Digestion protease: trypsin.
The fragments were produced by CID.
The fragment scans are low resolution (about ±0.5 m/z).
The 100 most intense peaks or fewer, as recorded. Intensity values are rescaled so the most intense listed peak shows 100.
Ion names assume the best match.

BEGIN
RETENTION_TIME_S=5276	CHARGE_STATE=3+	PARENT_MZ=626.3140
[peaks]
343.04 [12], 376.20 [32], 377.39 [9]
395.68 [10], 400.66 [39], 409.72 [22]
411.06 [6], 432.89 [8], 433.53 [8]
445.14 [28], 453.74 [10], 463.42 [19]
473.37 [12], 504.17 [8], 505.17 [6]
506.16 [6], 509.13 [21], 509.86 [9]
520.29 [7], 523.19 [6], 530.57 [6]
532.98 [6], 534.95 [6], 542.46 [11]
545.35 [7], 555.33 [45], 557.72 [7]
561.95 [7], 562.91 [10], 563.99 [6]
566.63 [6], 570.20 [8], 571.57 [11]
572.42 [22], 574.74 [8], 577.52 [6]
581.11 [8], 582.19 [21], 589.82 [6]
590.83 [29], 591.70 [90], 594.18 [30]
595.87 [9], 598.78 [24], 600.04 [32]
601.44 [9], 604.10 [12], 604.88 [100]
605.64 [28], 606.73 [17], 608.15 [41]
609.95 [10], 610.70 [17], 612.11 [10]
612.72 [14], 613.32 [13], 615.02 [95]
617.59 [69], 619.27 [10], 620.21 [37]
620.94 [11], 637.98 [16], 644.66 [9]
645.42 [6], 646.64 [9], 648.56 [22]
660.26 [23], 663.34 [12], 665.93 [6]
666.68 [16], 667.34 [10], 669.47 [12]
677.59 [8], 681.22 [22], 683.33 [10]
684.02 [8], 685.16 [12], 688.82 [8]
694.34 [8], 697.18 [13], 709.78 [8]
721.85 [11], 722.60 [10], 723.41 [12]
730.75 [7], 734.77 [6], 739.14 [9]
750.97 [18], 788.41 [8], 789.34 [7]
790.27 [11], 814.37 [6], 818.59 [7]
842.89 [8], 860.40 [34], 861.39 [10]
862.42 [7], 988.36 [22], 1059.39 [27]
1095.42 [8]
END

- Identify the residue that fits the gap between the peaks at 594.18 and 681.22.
  Peak-to-peak difference 87.04; matches serine (S), residue mass 87.03.

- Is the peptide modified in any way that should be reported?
  Yes, the following: a TMT 6/10/11-plex tag on the N-terminus.

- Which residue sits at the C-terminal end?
  R, that is, arginine.

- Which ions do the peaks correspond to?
  620.21  parent-H2O+++
860.40  y6
594.18  b4
590.83  b9++
445.14  b7++
1059.39  y8
598.78  y9++
988.36  y7
648.56  b10++
409.72  b6++
681.22  b5
509.13  b8++
582.19  y4
697.18  y5
663.34  b5-H2O
721.85  b11++
861.39  y6 M+1
818.59  b6

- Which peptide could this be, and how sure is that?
  [+229.1629]-GLPPSHAQYDFMER, almost certain, 99%

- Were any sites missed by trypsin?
  No.

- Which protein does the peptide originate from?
  Teneurin-2 (TENM2, Q9NT68, Homo sapiens), residues 498 to 511 (shared; other genes: 1).

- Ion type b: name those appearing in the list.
  b4, b5, b6, b7, b8, b9, b10 and b11.

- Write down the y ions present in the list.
  y4, y5, y6, y7, y8 and y9.